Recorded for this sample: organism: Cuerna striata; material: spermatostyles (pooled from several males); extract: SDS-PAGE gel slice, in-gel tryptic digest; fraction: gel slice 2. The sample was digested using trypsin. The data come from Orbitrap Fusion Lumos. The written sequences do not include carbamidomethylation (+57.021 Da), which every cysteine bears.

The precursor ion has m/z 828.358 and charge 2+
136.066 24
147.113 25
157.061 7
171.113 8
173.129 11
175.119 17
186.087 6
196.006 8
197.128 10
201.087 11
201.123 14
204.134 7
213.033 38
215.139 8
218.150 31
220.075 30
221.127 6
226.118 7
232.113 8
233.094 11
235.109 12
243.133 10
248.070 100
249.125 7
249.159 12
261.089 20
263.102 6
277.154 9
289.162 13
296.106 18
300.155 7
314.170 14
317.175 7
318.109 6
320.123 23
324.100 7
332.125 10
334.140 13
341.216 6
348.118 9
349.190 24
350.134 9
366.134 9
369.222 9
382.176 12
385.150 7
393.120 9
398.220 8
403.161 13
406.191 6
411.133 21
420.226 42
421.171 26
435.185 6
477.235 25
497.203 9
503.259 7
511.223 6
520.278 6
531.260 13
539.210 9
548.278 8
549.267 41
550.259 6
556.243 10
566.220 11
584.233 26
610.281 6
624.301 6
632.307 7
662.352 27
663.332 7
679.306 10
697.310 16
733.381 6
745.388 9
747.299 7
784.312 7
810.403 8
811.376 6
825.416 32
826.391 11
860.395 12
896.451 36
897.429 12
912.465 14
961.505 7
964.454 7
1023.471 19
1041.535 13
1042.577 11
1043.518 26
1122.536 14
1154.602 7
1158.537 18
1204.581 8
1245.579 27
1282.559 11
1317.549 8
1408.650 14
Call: SCYSDFAYIEAMAK, probability 99%
Modifications: only the fixed ones; Formula: C73H106N16O24S2; Calculated monoisotopic mass: 1654.7007 Da; Intensity explained: 47%; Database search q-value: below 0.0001; Neutral mass: 1654.701 Da
Peak annotations: 147.113 (y1); 201.123 (y2-NH3); 218.150 (y2); 220.075 (a2); 248.070 (b2); 314.170 (internal-IEA); 332.125 (internal-EAM); 334.140 (internal-DFA); 349.190 (y3); 350.134 (internal-SDF); 382.176 (internal-FAY); 393.120 (b3-H2O); 403.161 (internal-EAMA); 411.133 (b3); 420.226 (y4); 421.171 (internal-SDFA); 477.235 (internal-AYIE); 497.203 (internal-DFAY); 531.260 (y5-H2O); 549.267 (y5); 662.352 (y6); 825.416 (y7); 896.451 (y8); 1043.518 (y9); 1158.537 (y10); 1245.579 (y11); 1408.650 (y12)